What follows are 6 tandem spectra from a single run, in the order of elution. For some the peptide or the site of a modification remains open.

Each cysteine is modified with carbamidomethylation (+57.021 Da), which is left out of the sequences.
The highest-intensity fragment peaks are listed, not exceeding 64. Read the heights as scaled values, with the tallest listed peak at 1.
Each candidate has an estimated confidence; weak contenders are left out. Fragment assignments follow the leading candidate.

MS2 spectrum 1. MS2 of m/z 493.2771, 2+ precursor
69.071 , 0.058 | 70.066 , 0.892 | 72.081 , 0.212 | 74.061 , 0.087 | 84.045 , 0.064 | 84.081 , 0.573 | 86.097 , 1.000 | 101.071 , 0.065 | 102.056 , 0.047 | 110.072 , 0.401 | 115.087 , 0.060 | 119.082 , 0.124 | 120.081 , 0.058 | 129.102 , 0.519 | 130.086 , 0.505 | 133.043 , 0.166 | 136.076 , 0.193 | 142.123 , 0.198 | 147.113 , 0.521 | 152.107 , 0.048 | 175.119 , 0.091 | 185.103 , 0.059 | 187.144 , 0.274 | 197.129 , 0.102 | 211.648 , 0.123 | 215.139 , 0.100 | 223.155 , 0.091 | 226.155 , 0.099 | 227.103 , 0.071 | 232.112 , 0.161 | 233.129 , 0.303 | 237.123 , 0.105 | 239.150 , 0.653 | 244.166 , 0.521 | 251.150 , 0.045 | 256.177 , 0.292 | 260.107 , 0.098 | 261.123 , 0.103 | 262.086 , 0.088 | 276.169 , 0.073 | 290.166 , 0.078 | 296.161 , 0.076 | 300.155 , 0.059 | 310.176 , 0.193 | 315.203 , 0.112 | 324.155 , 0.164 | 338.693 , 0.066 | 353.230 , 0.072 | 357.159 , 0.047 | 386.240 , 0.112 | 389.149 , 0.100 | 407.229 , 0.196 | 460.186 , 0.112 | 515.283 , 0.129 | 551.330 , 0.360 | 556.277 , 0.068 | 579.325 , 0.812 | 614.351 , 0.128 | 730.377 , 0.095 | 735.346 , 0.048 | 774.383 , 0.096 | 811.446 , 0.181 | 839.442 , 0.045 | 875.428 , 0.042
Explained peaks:
* 147.113 = y1
* 310.176 = y2
* 407.229 = y3
* 730.377 = y6
* 256.177 = b2
* 353.230 = b3
* 579.325 = b5
* 290.166 = b5(2+)
* 338.693 = b6(2+)
* 839.442 = b7
* 129.102 = y1-H2O
* 130.086 = y1-NH3
* 239.150 = b2-NH3
* 551.330 = a5
* 811.446 = a7
* 324.155 = internal-PPE
* 70.066 = Imm-P
* 72.081 = Imm-V
* 84.045 = Imm-E-H2O
* 84.081 = Imm-K-NH3
* 102.056 = Imm-E
* 136.076 = Imm-Y
Peptide call: VRPPEPYK (95%)
Explained intensity: 53% | Bonds covered: 5 of 7 | Organism: Staphylococcus aureus | Observed mass: 984.540 Da

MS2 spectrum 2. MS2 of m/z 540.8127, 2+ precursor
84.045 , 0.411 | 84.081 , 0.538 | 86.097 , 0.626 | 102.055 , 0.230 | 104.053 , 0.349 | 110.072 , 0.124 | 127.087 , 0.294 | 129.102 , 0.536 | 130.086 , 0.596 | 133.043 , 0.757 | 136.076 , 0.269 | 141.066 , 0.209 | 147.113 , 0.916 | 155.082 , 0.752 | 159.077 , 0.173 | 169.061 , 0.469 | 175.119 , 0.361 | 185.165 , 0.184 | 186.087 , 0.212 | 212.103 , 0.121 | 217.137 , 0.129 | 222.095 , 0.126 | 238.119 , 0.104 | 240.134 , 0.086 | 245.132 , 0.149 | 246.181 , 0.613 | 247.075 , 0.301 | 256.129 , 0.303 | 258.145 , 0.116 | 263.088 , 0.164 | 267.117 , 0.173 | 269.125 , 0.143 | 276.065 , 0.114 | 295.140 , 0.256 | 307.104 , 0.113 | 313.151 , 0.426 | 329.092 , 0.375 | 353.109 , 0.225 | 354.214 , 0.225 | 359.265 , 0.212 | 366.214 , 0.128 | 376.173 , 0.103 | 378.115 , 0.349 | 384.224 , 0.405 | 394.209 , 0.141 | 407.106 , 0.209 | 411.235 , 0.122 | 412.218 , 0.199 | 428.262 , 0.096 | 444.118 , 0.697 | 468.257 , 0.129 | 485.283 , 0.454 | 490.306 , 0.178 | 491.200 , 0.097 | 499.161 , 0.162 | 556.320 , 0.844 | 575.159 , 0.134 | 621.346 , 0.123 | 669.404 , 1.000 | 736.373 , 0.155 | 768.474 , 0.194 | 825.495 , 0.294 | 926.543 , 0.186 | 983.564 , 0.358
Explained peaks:
* 175.119 = y1
* 428.262 = y4
* 485.283 = y5
* 556.320 = y6
* 669.404 = y7
* 768.474 = y8
* 825.495 = y9
* 926.543 = y10
* 983.564 = y11
* 155.082 = b2
* 256.129 = b3
* 313.151 = b4
* 412.218 = b5
* 354.214 = y3-NH3
* 411.235 = y4-NH3
* 468.257 = y5-NH3
* 238.119 = b3-H2O
* 295.140 = b4-H2O
* 394.209 = b5-H2O
* 127.087 = a2
* 384.224 = a5
* 186.087 = internal-AGG
* 212.103 = internal-GGP
* 240.134 = internal-TGV-H2O
* 258.145 = internal-TGV
* 86.097 = Imm-L/I
Peptide call: PGTGVIAGGPVR (99%)
Explained intensity: 43% | Bonds covered: 9 of 11 | Organism: Staphylococcus aureus | Observed mass: 1079.611 Da

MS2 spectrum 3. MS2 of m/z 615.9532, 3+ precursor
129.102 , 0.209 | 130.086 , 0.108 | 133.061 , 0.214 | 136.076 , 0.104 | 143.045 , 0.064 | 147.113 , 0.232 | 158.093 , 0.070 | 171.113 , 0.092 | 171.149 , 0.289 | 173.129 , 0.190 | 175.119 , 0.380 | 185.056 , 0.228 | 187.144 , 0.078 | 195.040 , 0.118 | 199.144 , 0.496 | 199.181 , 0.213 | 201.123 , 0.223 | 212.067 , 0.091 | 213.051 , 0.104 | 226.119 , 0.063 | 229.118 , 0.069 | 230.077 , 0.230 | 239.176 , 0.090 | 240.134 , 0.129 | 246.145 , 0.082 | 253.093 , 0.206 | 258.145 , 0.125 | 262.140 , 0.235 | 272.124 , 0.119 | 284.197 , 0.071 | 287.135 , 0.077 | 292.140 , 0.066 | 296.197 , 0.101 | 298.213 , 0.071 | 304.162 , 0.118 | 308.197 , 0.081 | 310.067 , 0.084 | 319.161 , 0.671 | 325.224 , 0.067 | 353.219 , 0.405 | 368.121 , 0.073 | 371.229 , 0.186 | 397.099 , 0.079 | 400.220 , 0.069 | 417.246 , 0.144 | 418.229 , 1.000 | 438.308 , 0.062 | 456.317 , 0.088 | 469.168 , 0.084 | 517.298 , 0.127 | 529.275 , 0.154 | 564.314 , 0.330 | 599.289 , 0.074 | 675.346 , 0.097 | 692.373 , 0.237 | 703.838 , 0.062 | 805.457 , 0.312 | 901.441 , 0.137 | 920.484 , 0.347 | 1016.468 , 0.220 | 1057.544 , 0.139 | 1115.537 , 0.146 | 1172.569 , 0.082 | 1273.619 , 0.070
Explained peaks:
* 175.119 = y1
* 304.162 = y2
* 417.246 = y3
* 564.314 = y4
* 692.373 = y5
* 805.457 = y6
* 920.484 = y7
* 1057.544 = y8
* 529.275 = y8(2+)
* 1172.569 = y9
* 1273.619 = y10
* 230.077 = b2
* 158.093 = y1-NH3
* 287.135 = y2-NH3
* 400.220 = y3-NH3
* 675.346 = y5-NH3
* 212.067 = b2-H2O
* 213.051 = b2-NH3
* 368.121 = internal-DHD
* 469.168 = internal-TDHD
Peptide call: DNDNLTDHDLQFIER isolated at M+1 (99%)
Explained intensity: 29% | Bonds covered: 11 of 14 | Observed mass: 1844.838 Da (M+1 peak)

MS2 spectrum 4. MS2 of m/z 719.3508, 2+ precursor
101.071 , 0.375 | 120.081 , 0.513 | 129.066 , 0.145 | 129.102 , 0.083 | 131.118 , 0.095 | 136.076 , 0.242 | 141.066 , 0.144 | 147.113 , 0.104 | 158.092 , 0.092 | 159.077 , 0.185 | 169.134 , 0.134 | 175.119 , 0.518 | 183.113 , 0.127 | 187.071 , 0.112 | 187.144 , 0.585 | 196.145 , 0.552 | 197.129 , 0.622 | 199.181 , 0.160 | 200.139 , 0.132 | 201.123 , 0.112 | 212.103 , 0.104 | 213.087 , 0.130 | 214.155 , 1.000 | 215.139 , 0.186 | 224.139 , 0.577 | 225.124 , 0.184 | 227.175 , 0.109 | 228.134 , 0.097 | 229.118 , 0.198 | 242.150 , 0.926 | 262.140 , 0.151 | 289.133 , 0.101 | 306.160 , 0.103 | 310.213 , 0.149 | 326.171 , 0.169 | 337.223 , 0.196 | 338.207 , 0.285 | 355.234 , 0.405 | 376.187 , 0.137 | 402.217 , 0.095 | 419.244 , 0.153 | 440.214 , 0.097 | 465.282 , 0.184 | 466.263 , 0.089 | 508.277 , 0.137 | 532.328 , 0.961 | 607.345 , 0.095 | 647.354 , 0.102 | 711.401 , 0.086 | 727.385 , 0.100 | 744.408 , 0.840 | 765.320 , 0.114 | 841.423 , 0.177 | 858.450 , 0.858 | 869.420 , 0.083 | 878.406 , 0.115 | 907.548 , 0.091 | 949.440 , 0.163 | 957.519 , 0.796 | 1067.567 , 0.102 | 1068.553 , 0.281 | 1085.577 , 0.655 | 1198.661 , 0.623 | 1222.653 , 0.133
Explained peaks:
* 175.119 = y1
* 765.320 = y6
* 878.406 = y7
* 949.440 = y8
* 229.118 = b2
* 376.187 = b3
* 158.092 = y1-NH3
* 201.123 = a2
* 120.081 = Imm-F
Peptide call: IDFLAINMSEER (80%)
Observed mass: 1436.687 Da

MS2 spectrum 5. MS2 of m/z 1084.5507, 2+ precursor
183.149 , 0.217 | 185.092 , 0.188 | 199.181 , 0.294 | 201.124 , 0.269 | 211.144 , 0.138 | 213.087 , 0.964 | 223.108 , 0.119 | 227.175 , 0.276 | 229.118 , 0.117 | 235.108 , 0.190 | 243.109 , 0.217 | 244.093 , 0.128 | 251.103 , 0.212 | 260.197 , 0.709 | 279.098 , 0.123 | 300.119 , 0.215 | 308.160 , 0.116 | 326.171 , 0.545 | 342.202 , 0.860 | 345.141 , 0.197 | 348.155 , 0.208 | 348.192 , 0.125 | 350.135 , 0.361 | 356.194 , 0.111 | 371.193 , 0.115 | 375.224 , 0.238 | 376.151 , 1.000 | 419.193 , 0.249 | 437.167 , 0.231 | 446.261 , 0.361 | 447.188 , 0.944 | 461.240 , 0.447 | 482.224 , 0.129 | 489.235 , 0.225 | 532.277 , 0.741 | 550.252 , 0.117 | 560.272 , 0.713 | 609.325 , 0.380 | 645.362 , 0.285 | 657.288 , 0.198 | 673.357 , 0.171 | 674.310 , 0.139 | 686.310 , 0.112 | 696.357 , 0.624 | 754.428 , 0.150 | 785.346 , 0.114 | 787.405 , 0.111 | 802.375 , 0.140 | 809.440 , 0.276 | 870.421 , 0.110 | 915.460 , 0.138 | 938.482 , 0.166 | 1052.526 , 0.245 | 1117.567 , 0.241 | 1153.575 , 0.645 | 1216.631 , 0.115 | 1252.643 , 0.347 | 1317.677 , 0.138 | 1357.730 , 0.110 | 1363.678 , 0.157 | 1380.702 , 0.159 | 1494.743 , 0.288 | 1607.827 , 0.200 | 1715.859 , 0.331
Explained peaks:
* 260.197 = y2
* 375.224 = y3
* 446.261 = y4
* 609.325 = y5
* 696.357 = y6
* 809.440 = y7
* 938.482 = y8
* 1052.526 = y9
* 1153.575 = y10
* 1252.643 = y11
* 1380.702 = y12
* 1494.743 = y13
* 1607.827 = y14
* 211.144 = b2
* 326.171 = b3
* 489.235 = b4
* 560.272 = b5
* 673.357 = b6
* 787.405 = b7
* 915.460 = b8
* 1363.678 = y12-NH3
* 308.160 = b3-H2O
* 183.149 = a2
* 461.240 = a4
* 532.277 = a5
* 645.362 = a6
* 345.141 = internal-TNE
* 348.192 = internal-YAL
* 350.135 = internal-DYA
* 356.194 = internal-LNQ
* 376.151 = internal-PDY
* 437.167 = internal-SYAD
* 447.188 = internal-PDYA
Peptide call: LPDYALNQVTNELSYADIK isolated at M+1 (99%)
Explained intensity: 63% | Bonds covered: 16 of 18 | Organism: Staphylococcus aureus | Observed mass: 2167.087 Da (M+1 peak)

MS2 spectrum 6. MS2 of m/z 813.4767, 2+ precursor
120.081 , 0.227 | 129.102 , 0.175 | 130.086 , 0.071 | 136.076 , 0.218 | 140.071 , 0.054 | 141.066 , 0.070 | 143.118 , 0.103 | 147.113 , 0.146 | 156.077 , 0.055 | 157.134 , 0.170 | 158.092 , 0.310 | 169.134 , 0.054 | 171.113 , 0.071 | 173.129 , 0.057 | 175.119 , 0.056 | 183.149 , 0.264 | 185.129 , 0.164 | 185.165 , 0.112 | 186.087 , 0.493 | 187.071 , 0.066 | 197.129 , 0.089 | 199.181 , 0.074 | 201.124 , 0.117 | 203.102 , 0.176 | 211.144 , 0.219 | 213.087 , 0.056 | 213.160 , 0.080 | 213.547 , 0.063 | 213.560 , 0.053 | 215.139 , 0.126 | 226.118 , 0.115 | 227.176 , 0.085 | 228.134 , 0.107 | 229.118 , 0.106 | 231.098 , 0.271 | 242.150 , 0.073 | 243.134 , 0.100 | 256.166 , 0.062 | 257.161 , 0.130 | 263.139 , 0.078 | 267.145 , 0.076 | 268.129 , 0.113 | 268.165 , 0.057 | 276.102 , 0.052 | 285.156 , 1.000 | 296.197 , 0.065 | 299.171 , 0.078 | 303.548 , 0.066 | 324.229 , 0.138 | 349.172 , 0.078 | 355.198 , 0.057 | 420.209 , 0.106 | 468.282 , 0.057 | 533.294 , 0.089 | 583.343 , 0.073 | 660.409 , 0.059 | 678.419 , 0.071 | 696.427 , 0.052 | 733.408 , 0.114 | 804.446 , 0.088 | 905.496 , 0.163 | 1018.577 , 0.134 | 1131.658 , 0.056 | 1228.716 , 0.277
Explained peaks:
* 147.113 = y1
* 349.172 = y3
* 420.209 = y4
* 533.294 = y5
* 733.408 = y7
* 804.446 = y8
* 905.496 = y9
* 1018.577 = y10
* 1131.658 = y11
* 1228.716 = y12
* 186.087 = b2
* 285.156 = b3
* 129.102 = y1-H2O
* 130.086 = y1-NH3
* 267.145 = b3-H2O
* 268.129 = b3-NH3
* 158.092 = a2
* 257.161 = a3
* 143.118 = internal-AV-CO
* 157.134 = internal-LA-CO
* 171.113 = internal-AV
* 173.129 = internal-SL-CO
* 183.149 = internal-LP-CO
* 185.129 = internal-LA
* 185.165 = internal-VL-CO
* 197.129 = internal-LT-H2O
* 199.181 = internal-IL-CO
* 201.124 = internal-SL
* 211.144 = internal-LP
* 213.160 = internal-VL
* 215.139 = internal-LT
* 227.176 = internal-IL
* 324.229 = internal-LPI
* 583.343 = internal-PILTAS
Peptide call: NAVLPILTASLLASDK (99%)
Explained intensity: 68% | Bonds covered: 12 of 15 | Organism: Staphylococcus aureus | Observed mass: 1624.939 Da

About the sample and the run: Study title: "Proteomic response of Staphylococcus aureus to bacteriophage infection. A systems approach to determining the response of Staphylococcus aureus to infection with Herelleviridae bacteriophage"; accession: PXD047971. Sample source (organism): Staphylococcus aureus. Experimental condition: strain: SA191REV (sequence type 239); material: cells; medium: LB. Enzymatic digestion was performed using trypsin. Instrument of acquisition: Q Exactive HF.